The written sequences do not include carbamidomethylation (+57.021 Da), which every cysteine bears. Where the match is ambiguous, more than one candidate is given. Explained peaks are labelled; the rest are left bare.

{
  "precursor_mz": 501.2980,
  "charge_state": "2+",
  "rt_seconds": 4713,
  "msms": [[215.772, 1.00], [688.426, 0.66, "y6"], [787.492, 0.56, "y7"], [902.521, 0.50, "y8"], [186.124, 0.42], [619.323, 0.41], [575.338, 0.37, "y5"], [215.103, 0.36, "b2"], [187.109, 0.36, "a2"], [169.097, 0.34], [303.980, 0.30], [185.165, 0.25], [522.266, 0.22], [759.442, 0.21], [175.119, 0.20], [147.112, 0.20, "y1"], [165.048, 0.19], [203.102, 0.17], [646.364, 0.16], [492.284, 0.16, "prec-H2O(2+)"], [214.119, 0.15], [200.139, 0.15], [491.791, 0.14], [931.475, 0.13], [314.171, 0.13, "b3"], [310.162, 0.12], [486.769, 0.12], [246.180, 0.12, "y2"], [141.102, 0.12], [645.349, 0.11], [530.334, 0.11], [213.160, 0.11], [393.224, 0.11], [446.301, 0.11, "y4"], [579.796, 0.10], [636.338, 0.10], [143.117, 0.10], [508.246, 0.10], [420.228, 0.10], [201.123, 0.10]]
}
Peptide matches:
- VDVLESLVK (almost certain, 99%)
PTMs: none
Intensity explained: 38%
Cleavages seen: 7 of 8
Organism: Bos taurus
Neutral mass: 1000.581 Da
Order not fixed by the main ion series: S6-L7

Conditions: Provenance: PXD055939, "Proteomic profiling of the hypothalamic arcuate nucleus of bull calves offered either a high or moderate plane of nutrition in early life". Sample organism: Bos taurus. Sample conditions: material: hypothalamic arcuate nucleus. The peptides result from digestion with trypsin. The mass spectrometer used was Q Exactive HF, with HCD as the fragmentation method.